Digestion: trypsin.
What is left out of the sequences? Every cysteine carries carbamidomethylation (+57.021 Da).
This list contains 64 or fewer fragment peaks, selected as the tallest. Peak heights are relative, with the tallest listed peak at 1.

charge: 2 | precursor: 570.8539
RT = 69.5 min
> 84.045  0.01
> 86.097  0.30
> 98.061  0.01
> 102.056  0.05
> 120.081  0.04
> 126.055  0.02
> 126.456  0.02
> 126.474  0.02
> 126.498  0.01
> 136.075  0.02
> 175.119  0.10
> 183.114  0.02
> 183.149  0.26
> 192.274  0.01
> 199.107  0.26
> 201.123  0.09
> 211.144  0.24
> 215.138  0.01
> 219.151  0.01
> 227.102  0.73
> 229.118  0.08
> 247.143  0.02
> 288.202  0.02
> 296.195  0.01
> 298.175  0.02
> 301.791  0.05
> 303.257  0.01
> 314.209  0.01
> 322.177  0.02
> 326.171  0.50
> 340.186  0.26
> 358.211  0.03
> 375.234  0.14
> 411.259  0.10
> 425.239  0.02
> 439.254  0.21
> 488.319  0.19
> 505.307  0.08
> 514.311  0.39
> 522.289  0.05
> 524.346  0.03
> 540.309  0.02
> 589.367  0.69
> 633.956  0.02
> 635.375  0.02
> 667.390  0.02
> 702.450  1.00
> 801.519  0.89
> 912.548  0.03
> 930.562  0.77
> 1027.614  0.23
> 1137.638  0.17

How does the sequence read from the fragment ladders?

The neutral mass is 1139.693 Da for the 2+ precursor at m/z 570.8539.

Series: y; read from: C-terminus; start: water plus a proton (19.018):
y1 175.119: +156.101 = R
y2 288.202: +113.083 = L/I
y3 375.234: +87.032 = S
y4 488.319: +113.085 = L/I
y5 589.367: +101.048 = T
y6 702.450: +113.083 = L/I
y7 801.519: +99.069 = V
y8 930.562: +129.043 = E
y9 1027.614: +97.052 = P
From the final y ion to the full peptide (MH+): 113.09 = L/I

For the b series, read from the N-terminus and start from a proton (1.007):
b2 211.144: +210.137 = a gap that could be L/I + P
b3 340.186: +129.042 = E
b4 439.254: +99.068 = V

LPEVLTISLR is the matched peptide, and its calculated mass is 1139.691 Da. Caveat: nothing in these steps tells L from I.

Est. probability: 99%
Fragment ions: 84.05 imm E-H2O; 86.10 imm L/I; 102.06 imm E; 175.12 y1; 183.11 internal IS-H2O; 183.15 a2; 199.11 internal PE-CO; 201.12 internal IS; 211.14 b2; 215.14 internal LT; 227.10 internal PE; 229.12 internal EV; 288.20 y2; 296.20 internal VLT-H2O; 314.21 internal VLT; 322.18 b3-H2O; 326.17 internal PEV; 340.19 b3; 358.21 y3-NH3; 375.23 y3; 411.26 a4; 439.25 b4; 488.32 y4; 505.31 y9-H2O++; 514.31 y9++; 589.37 y5; 635.38 b6-H2O; 702.45 y6; 801.52 y7; 912.55 y8-H2O; 930.56 y8; 1027.61 y9